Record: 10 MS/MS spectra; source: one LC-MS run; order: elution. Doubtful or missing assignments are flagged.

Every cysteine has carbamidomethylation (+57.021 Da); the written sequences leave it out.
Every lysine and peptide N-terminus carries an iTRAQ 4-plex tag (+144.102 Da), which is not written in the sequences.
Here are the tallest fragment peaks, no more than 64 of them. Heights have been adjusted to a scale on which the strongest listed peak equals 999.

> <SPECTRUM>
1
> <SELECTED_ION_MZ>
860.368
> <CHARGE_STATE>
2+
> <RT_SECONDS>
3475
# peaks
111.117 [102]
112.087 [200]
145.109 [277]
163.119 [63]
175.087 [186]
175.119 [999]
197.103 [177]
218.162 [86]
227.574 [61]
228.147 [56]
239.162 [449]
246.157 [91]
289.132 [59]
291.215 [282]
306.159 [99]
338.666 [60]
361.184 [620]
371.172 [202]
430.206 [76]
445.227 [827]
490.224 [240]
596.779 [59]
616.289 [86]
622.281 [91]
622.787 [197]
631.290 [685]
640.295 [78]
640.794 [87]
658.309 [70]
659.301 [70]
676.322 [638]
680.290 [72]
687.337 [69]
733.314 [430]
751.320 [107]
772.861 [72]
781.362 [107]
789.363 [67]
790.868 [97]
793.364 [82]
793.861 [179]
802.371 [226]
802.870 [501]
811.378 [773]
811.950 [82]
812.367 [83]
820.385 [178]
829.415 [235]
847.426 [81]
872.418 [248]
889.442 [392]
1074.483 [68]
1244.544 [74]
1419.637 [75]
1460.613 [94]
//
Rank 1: TDS(ph)TSDGRPAWM(ox)R, probability 85%; else TDS(ph)TSDGRPAW(ox)MR, probability 5%; else TDST(ph)SDGRPAWM(ox)R, probability 5%
Share of listed intensity explained: 58% | Protein match: Cytoplasmic dynein 1 heavy chain 1 (Dync1h1, Q9JHU4) | Measured neutral mass: 1718.721 Da | Order taken from the database: T4-D6, G7-R8, P9-M12
Fragment annotation (top candidate): 112.09 is imm(R-NH3), 145.11 is cleaved tag, 175.12 is y1, 218.16 is a1, 246.16 is b1, 361.18 is b2, 430.21 is b3-H3PO4, 445.23 is y7(2+), 490.22 is y3-H2O, 596.78 is y10(2+), 631.29 is y11-H3PO4(2+), 659.30 is y5-NH3, 676.32 is y5, 733.31 is b6-H3PO4, 811.38 is prec-H3PO4(2+), 872.42 is y7-NH3, 889.44 is y7, 1074.48 is y9-NH3

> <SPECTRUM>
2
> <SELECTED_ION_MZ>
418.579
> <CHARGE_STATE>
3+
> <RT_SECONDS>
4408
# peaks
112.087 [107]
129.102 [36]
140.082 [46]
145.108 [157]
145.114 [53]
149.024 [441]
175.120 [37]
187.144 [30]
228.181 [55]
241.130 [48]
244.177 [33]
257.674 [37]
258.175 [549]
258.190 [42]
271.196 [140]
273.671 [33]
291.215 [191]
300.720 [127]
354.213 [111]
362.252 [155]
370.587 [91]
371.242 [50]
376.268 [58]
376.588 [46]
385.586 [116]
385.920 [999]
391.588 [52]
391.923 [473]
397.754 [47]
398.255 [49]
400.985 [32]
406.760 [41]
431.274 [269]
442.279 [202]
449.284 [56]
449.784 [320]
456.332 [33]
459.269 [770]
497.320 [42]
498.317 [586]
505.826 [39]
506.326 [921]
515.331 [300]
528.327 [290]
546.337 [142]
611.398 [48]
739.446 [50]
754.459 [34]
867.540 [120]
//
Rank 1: LTRIPS(ph)AK, probability 85%; else LT(ph)RIPSAK, probability 15%
Share of listed intensity explained: 44% | Protein match: Astrocytic phosphoprotein PEA-15 (Pea15, Q62048) | Measured neutral mass: 1252.715 Da | Order taken from the database: T2-R3, I4-S6
Fragment annotation (top candidate): 112.09 is imm(R-NH3), 145.11 is cleaved tag, 258.18 is b3(2+), 258.19 is b1, 291.22 is y1, 362.25 is y2, 371.24 is internal TRI, 385.92 is prec-H3PO4(3+), 397.75 is b6-H3PO4(2+), 431.27 is y3-H3PO4, 449.78 is y7-H3PO4(2+), 498.32 is b3-NH3, 528.33 is y4-H3PO4, 611.40 is b4-NH3

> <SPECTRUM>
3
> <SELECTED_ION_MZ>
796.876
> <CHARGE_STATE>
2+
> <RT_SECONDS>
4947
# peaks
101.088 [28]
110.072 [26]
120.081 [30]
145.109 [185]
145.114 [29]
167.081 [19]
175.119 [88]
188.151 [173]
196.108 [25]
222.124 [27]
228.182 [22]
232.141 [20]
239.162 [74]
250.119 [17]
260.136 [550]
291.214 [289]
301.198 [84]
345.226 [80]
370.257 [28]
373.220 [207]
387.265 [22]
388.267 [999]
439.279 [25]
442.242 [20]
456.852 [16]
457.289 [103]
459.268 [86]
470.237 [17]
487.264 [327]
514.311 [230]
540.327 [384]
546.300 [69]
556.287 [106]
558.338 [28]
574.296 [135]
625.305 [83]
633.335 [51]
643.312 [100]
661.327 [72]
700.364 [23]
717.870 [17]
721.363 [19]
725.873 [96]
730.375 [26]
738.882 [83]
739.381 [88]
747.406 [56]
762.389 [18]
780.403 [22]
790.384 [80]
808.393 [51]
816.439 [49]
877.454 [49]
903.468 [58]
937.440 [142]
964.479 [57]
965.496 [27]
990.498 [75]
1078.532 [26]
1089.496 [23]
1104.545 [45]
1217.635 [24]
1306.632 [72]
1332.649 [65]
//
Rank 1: DLNSSFETS(ph)PK, probability 95%
Share of listed intensity explained: 61% | Protein match: Serine/threonine-protein kinase VRK3 (Vrk3, Q8K3G5) | Measured neutral mass: 1591.737 Da | Order taken from the database: T8-S9
Fragment annotation: 120.08 is imm(F), 145.11 is cleaved tag, 232.14 is a1, 260.14 is b1, 291.21 is y1, 345.23 is a2, 370.26 is y2-H2O, 373.22 is b2, 388.27 is y2, 457.29 is y3-H3PO4, 459.27 is a3, 470.24 is b3-NH3, 487.26 is b3, 546.30 is a4, 556.29 is b4-H2O, 558.34 is y4-H3PO4, 574.30 is b4, 633.34 is a5, 643.31 is b5-H2O, 661.33 is b5, 780.40 is a6, 790.38 is b6-H2O, 808.39 is b6, 937.44 is b7

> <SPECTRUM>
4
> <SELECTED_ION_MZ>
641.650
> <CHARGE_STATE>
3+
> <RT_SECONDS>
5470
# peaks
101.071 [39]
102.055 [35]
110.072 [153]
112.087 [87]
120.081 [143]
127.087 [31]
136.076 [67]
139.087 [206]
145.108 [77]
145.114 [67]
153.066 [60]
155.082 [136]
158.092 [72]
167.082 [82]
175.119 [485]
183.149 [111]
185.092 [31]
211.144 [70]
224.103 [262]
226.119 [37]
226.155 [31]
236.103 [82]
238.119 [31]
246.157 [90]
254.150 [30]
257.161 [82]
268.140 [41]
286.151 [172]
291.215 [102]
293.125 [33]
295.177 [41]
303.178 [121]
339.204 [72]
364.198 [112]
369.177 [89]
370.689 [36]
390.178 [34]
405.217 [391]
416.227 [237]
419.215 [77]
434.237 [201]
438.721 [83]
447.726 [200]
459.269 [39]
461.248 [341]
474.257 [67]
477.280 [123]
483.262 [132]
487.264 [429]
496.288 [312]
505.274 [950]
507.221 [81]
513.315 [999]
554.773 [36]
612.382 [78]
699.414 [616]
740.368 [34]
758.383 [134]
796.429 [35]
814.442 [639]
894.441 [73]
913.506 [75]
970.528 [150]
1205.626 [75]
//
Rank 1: TSTAPSS(ph)PGVDSVPLQR, probability 70%; else TSTAPS(ph)SPGVDSVPLQR, probability 30%
Protein match: Catenin delta-2 (Ctnnd2, O35927) | Measured neutral mass: 1921.928 Da
Fragment annotation (top candidate): 101.07 is imm(Q), 112.09 is imm(R-NH3), 127.09 is internal PG-CO, 145.11 is cleaved tag, 155.08 is internal PG, 158.09 is y1-NH3, 167.08 is internal PS-H2O, 175.12 is y1, 183.15 is internal PL-CO, 185.09 is internal PS, 211.14 is internal PL, 246.16 is b1, 254.15 is internal PGV, 257.16 is y4(2+), 286.15 is y2-NH3, 303.18 is y2, 339.20 is internal PLQ, 369.18 is internal PGVD, 416.23 is b3-H2O, 434.24 is b3, 477.28 is a4, 487.26 is b4-H2O, 496.29 is y4-NH3, 505.27 is b4, 513.32 is y4, 612.38 is y5, 699.41 is y6, 758.38 is b7-H3PO4, 796.43 is y7-H2O, 814.44 is y7, 913.51 is y8, 970.53 is y9

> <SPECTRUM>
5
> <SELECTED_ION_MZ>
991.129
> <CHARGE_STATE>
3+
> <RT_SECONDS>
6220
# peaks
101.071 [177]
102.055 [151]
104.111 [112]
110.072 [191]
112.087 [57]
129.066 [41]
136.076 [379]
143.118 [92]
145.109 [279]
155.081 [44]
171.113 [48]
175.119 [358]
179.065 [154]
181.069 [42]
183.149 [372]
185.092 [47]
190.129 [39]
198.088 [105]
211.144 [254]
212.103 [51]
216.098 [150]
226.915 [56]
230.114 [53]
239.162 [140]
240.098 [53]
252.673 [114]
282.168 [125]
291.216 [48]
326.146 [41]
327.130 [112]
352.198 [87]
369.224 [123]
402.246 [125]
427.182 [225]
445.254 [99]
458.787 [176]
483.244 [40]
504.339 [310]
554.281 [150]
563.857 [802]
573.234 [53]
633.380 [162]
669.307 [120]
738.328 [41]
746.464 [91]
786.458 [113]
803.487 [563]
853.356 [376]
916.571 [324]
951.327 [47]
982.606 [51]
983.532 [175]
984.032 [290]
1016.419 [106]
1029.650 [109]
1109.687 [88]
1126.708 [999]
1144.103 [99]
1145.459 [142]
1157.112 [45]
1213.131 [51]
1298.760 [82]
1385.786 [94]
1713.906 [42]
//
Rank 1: HGSGADS(ph)DYENTQSGDPLLGLEGKR, probability 99%
Share of listed intensity explained: 81% | Protein match: ARF GTPase-activating protein GIT1 (Git1, Q68FF6) | Measured neutral mass: 2970.365 Da | Order taken from the database: G2-G4, S7-D8, Y9-Q13, G15-D16, G23-K24
Fragment annotation: 101.07 is imm(Q), 102.06 is imm(E), 110.07 is imm(H), 112.09 is imm(R-NH3), 129.07 is internal GA, 136.08 is imm(Y), 143.12 is internal LG-CO, 145.11 is cleaved tag, 171.11 is internal LG, 175.12 is y1, 183.15 is internal PL-CO, 198.09 is internal NT-H2O, 211.14 is internal PL, 212.10 is internal TQ-H2O, 216.10 is internal NT, 230.11 is internal TQ, 252.67 is y3(2+), 282.17 is b1, 402.25 is y6(2+), 427.18 is b8-H3PO4(2+), 458.79 is y7(2+), 483.24 is b4, 504.34 is y3, 554.28 is b5, 563.86 is y9(2+), 573.23 is b10-H3PO4(2+), 633.38 is y4, 669.31 is b6, 738.33 is b7-H3PO4, 746.46 is y5, 786.46 is y6-NH3, 803.49 is y6, 853.36 is b8-H3PO4, 916.57 is y7, 951.33 is b8, 1016.42 is b9-H3PO4, 1029.65 is y8, 1109.69 is y9-NH3, 1126.71 is y9, 1145.46 is b10-H3PO4, 1298.76 is y11, 1385.79 is y12

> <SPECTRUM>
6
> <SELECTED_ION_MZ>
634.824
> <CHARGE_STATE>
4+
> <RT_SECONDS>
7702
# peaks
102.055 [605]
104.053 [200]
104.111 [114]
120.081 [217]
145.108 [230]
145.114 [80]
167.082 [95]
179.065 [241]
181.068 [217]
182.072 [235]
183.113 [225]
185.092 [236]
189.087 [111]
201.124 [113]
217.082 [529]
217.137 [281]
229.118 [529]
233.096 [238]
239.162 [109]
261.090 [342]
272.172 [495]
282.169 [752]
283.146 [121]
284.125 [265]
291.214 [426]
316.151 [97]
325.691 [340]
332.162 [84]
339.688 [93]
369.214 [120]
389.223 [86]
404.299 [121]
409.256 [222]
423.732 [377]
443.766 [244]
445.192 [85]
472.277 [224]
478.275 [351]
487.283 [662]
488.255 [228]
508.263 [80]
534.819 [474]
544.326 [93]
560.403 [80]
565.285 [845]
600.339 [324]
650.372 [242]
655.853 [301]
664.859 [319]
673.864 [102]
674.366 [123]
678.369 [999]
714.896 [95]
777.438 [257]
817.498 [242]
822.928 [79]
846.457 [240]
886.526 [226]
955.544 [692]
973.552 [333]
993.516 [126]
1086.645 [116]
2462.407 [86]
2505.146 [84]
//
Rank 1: HPEGIVSEVEMLSS(ph)QERIK, probability 99%
Share of listed intensity explained: 65% | Protein match: A-kinase anchor protein 12 (Akap12, Q9WTQ5) | Measured neutral mass: 2535.267 Da | Order taken from the database: P2-E3, S7-E8, V9-S14, Q15-E16
Fragment annotation: 102.06 is imm(E), 104.05 is imm(M), 145.11 is cleaved tag, 183.11 is internal LS-H2O, 189.09 is internal SE-CO, 201.12 is internal LS, 217.08 is internal SE, 229.12 is internal EV, 233.10 is internal EM-CO, 261.09 is internal EM, 282.17 is b1, 283.15 is b4(2+), 284.13 is internal PEG, 291.21 is y1, 316.15 is internal VSE, 332.16 is internal MLS, 339.69 is b5(2+), 389.22 is b6(2+), 404.30 is y2, 409.26 is y5(2+), 423.73 is b7-H2O(2+), 443.77 is y6-H3PO4(2+), 445.19 is internal SEVE, 487.28 is y7-H3PO4(2+), 488.26 is b8-H2O(2+), 508.26 is b3, 560.40 is y3, 565.29 is b4, 650.37 is a5, 673.86 is y10-H3PO4(2+), 674.37 is y10-H3PO4(2+)+i, 678.37 is b5, 777.44 is b6, 817.50 is y5, 846.46 is b7-H2O, 886.53 is y6-H3PO4, 973.55 is y7-H3PO4, 993.52 is b8, 1086.65 is y8-H3PO4

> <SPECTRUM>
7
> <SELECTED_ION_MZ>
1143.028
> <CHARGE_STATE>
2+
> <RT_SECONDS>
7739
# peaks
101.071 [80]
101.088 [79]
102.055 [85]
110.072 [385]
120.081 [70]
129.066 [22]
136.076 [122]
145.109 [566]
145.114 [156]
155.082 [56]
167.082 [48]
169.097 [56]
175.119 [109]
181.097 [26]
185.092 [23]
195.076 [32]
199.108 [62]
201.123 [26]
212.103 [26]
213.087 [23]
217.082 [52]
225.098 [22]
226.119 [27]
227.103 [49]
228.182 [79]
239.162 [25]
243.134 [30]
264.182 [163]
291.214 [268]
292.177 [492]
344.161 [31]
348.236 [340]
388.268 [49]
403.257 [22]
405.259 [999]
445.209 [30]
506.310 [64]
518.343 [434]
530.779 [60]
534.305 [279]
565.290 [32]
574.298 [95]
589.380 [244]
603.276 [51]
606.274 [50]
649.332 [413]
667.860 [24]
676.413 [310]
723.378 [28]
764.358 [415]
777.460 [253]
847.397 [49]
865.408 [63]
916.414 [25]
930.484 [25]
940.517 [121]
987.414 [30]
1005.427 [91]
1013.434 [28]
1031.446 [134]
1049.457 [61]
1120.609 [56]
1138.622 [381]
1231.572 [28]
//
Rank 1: FLEDDTS(ph)DPTYTSALGGK, probability 95%
Share of listed intensity explained: 75% | Protein match: Ephrin type-B receptor 2 (Ephb2, P54763) | Measured neutral mass: 2284.041 Da | Order taken from the database: S7-D8, P9-T10, L15-G16
Fragment annotation: 102.06 is imm(E), 120.08 is imm(F), 136.08 is imm(Y), 145.11 is cleaved tag, 181.10 is internal PT-H2O, 185.09 is internal DP-CO, 199.11 is internal PT, 213.09 is internal DP, 217.08 is internal DT, 243.13 is internal LE, 264.18 is a1, 291.21 is y1, 292.18 is b1, 348.24 is y2, 405.26 is b2, 506.31 is a3, 518.34 is y4, 534.31 is b3, 589.38 is y5, 649.33 is b4, 676.41 is y6, 764.36 is b5, 777.46 is y7, 847.40 is b6-H2O, 865.41 is b6, 940.52 is y8, 1049.46 is b8-H3PO4, 1120.61 is y10-H2O, 1138.62 is y10

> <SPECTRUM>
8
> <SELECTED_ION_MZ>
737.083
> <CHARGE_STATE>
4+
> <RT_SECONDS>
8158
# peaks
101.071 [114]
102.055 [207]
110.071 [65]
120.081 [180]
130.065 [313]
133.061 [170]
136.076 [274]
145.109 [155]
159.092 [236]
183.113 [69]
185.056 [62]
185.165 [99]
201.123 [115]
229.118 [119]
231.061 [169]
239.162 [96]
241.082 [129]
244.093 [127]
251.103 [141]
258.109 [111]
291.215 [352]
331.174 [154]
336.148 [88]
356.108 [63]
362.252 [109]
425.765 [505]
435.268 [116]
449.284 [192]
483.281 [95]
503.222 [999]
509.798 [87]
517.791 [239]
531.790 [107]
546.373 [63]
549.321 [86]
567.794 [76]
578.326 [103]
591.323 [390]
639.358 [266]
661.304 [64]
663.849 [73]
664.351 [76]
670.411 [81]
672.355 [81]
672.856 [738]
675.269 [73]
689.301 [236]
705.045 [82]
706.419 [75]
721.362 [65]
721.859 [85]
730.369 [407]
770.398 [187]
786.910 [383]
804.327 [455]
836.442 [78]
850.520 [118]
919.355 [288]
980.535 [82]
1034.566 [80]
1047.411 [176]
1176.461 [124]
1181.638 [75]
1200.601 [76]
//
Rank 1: ADGDWDDQEVLDYFS(ph)DKESAK, probability 99%
Share of listed intensity explained: 72% | Protein match: Bcl-2-associated transcription factor 1 (Bclaf1, Q8K019) | Measured neutral mass: 2944.303 Da | Order taken from the database: A1-D2, G3-D4, V10-S15
Fragment annotation: 101.07 is imm(Q), 102.06 is imm(E), 120.08 is imm(F), 136.08 is imm(Y), 145.11 is cleaved tag, 159.09 is imm(W), 201.12 is internal EV-CO, 229.12 is internal EV, 231.06 is internal DD, 244.09 is internal DQ, 258.11 is internal QE, 291.22 is y1, 331.17 is b2, 362.25 is y2, 425.77 is y5(2+), 449.28 is y3, 483.28 is y6(2+), 503.22 is b4, 517.79 is y7-H3PO4(2+), 578.33 is y4, 591.32 is y8-H3PO4(2+), 661.30 is a5, 672.86 is y9-H3PO4(2+), 689.30 is b5, 730.37 is y10-H3PO4(2+), 786.91 is y11-H3PO4(2+), 804.33 is b6, 836.44 is y12-H3PO4(2+), 850.52 is y5, 919.36 is b7, 1034.57 is y7-H3PO4, 1047.41 is b8, 1176.46 is b9, 1181.64 is y8-H3PO4

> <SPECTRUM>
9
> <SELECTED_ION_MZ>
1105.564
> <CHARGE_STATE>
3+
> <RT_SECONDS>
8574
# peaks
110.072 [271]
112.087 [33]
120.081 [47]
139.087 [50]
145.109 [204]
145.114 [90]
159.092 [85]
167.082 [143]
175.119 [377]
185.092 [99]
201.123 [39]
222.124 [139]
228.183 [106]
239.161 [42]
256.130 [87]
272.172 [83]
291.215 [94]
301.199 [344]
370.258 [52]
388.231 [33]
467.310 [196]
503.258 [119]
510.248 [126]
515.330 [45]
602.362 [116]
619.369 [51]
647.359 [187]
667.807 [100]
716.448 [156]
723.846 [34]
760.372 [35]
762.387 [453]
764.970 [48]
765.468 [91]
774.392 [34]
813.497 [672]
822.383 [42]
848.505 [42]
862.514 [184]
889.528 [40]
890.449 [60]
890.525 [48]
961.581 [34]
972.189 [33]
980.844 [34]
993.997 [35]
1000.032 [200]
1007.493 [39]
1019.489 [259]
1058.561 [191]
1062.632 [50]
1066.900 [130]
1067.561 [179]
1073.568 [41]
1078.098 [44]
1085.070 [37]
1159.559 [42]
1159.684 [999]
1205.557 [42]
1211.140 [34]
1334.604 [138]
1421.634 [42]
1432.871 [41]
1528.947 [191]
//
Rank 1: DKDDQEWESTS(ph)PPKPTVFISGVIAR, probability 85%; else DKDDQEWEST(ph)SPPKPTVFISGVIAR, probability 10%
Share of listed intensity explained: 63% | Protein match: Death-associated protein 1 (Dap, Q91XC8) | Measured neutral mass: 3313.670 Da | Order taken from the database: D1-D3, W7-E8, T10-S11, F18-I19, G21-A24
Fragment annotation (top candidate): 112.09 is imm(R-NH3), 120.08 is imm(F), 145.11 is cleaved tag, 159.09 is imm(W), 175.12 is y1, 201.12 is internal TV, 370.26 is internal PK, 388.23 is internal KD, 467.31 is internal PPK, 503.26 is internal KDD, 510.25 is b6(2+), 515.33 is y5, 602.36 is y6, 619.37 is a3, 647.36 is b3, 667.81 is b8(2+), 716.45 is y12(2+), 762.39 is b4, 764.97 is y13(2+), 813.50 is y14(2+), 862.51 is y8, 890.45 is b5, 961.58 is y9, 1019.49 is b6, 1062.63 is y10, 1159.68 is y11, 1334.60 is b8, 1421.63 is b9, 1528.95 is y13

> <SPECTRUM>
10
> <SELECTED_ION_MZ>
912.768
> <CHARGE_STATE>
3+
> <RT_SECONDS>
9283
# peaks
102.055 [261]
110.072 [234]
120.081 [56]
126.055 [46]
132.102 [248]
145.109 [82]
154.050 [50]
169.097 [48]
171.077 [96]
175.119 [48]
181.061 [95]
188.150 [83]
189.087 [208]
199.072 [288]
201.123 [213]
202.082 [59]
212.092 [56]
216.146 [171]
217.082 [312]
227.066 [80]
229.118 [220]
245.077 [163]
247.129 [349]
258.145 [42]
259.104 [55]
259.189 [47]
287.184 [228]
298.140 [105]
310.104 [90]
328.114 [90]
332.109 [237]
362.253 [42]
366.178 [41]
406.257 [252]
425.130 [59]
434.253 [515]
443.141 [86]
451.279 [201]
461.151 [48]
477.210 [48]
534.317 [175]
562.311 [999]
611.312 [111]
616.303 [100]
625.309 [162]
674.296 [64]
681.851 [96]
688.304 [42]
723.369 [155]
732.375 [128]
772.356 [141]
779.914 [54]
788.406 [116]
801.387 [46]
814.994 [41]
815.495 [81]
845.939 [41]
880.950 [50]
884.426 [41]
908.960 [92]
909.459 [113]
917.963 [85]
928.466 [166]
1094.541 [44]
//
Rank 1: AAFQPEAS(ph)PSHLTLNSGLVESEDL, probability 90%; else AAFQPEASPS(ph)HLTLNSGLVESEDL, probability 5%
Share of listed intensity explained: 74% | Protein match: Palladin (Palld, Q9ET54) | Measured neutral mass: 2735.282 Da | Order taken from the database: P5-E6, A7-H11, L12-E22
Fragment annotation (top candidate): 102.06 is imm(E), 110.07 is imm(H), 120.08 is imm(F), 132.10 is y1, 145.11 is cleaved tag, 188.15 is a1, 189.09 is internal ES-CO, 199.07 is internal ES-H2O, 202.08 is internal NS, 216.15 is b1, 217.08 is internal ES, 227.07 is internal ED-H2O, 229.12 is y2-H2O, 245.08 is internal ED, 247.13 is y2, 258.15 is internal SGL, 259.10 is internal NSG, 259.19 is a2, 287.18 is b2, 298.14 is internal PEA, 332.11 is internal SED, 406.26 is a3, 434.25 is b3, 461.15 is internal ESED, 534.32 is a4, 562.31 is b4, 625.31 is b11-H3PO4(2+), 674.30 is b11(2+), 681.85 is b12-H3PO4(2+), 732.38 is b13-H3PO4(2+), 772.36 is b13-H2O(2+), 788.41 is b6, 845.94 is b15-H3PO4(2+), 917.96 is b17-H3PO4(2+), 928.47 is b8-H3PO4

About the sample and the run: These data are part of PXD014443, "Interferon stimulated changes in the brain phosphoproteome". Organism(s): Mus musculus. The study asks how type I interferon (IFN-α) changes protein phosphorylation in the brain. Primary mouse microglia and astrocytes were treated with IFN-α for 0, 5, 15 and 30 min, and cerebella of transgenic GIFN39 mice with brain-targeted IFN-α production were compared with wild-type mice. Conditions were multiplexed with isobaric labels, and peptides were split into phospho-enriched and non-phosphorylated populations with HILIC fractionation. Sample conditions: material: primary astrocytes; extract: singly phosphorylated peptides; fraction: 2. Protease used: trypsin. Spectra were acquired on Q Exactive.